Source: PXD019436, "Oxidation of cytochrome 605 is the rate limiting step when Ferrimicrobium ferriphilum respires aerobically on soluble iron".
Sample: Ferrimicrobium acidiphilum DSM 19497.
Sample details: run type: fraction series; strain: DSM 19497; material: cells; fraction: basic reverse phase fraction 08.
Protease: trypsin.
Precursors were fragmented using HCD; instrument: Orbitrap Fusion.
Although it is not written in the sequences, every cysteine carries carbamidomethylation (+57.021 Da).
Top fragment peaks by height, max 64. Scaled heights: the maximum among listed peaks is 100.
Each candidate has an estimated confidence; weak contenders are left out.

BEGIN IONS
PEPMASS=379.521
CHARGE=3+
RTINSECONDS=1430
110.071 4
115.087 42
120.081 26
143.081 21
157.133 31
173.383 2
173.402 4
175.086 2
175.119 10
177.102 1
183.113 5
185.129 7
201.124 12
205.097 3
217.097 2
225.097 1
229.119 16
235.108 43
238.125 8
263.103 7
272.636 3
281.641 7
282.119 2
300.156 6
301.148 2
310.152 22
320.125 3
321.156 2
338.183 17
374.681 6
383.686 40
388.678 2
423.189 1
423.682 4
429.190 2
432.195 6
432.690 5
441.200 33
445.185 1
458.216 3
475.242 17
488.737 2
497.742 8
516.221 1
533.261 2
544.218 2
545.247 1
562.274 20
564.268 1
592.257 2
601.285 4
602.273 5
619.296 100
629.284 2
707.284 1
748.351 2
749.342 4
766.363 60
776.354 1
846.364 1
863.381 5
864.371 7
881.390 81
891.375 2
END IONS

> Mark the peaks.
y1+ +R	175.119
y2+ +Y	338.183
y3+ +H	475.242
y3++	238.125
y4+ +S	562.274
y4++	281.641
y5+ +G	619.296
y5++	310.152
y6+ +F	766.363
y6++	383.686
y7+ +D	881.390
y7++	441.200
y8++ +I	497.742
y9++ +A	533.261
b2+ +AA	143.081
y2-NH3+	321.156
y3-NH3+	458.216
y4-NH3+	545.247
y4-H2O++	272.636
y5-H2O+	601.285
y5-NH3+	602.273
y5-H2O++	301.148
y6-H2O+	748.351
y6-NH3+	749.342
y6-H2O++	374.681
y7-H2O+	863.381
y7-NH3+	864.371
y7-H2O++	432.195
y7-NH3++	432.690
y8-H2O++	488.737
a2+	115.087
int. AI-CO	157.133
int. FG-CO	177.102
int. AI	185.129
int. ID-CO	201.124
int. FG	205.097
int. SH	225.097
int. ID	229.119
int. DF-CO	235.108
int. DF	263.103
int. GSH	282.119
int. AID	300.156
int. DFG	320.125
int. FGSH	429.190
int. GSHY	445.185
immonium H	110.071
immonium F	120.081

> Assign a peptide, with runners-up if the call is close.
  AAIDFGSHYR - 99%

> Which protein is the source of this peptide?
Ureidoglycolate lyase (FEAC_00460, A0A0D8FY25), residues 14 to 23.

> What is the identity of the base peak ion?
The ion at m/z 619.296 is y5+, corresponding to the last 5 residues (GSHYR), charge 1+.

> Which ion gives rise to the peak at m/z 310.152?
m/z 310.152 is assigned as y5++, that is, the last 5 residues (GSHYR), charge 2+.

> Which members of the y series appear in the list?
y1, y2, y3, y4, y5, y6, y7, y8 and y9.